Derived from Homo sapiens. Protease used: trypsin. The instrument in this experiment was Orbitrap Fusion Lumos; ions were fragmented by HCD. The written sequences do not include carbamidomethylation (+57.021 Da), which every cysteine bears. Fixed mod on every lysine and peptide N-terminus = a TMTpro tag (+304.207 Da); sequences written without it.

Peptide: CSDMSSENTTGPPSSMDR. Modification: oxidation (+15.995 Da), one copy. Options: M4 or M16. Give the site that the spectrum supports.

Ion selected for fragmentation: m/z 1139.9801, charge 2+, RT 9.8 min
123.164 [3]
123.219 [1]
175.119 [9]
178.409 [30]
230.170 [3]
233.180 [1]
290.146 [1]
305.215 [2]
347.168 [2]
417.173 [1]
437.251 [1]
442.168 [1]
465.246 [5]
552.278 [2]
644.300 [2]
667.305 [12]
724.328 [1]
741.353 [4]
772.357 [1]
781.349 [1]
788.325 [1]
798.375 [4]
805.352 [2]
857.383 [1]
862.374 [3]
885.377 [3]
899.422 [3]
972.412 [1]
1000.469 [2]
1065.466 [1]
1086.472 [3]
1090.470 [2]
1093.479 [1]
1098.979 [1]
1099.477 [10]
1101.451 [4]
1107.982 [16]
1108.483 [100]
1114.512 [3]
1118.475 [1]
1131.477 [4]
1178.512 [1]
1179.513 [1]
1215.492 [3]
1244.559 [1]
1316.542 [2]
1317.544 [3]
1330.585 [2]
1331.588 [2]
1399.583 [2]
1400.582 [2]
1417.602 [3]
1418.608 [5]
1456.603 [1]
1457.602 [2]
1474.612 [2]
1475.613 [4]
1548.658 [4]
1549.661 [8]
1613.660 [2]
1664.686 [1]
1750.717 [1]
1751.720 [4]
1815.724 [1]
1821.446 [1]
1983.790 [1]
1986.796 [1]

It is M16, and not M4, that fits b5 at 885.377, b7 at 1101.451 and b10 at 1417.602. The modification is placed on M16, which gives CSDMSSENTTGPPSSM(ox)DR.

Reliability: 0.99
Assigned peaks: 1107.982: parent-CH4SO++, 667.305: b3, 175.119: y1, 465.246: b1, 1418.608: b10 isotope, 1101.451: b7, 741.353: y7-CH4SO, 1548.658: y15-CH4SO, 798.375: y8-CH4SO, 1131.477: parent-NH3++, 1114.512: y11-CH4SO, 1417.602: b10, 885.377: b5, 1215.492: b8, 1317.544: b9 isotope, 862.374: y8, 899.422: y9-CH4SO, 805.352: y7, 1316.542: b9, 1474.612: b11, 1331.588: y13-CH4SO isotope, 305.215: whole tag, 1400.582: b10-H2O isotope, 1000.469: y10-CH4SO, 552.278: b2, 1399.583: b10-H2O, 1330.585: y13-CH4SO, 644.300: y6-CH4SO, 1457.602: b11-H2O isotope, 1179.513: y11 isotope, 437.251: a1, 788.325: y7-NH3, 972.412: b6, 1750.717: y17-CH4SO, 857.383: a5, 1456.603: b11-H2O, 1178.512: y11, 290.146: y2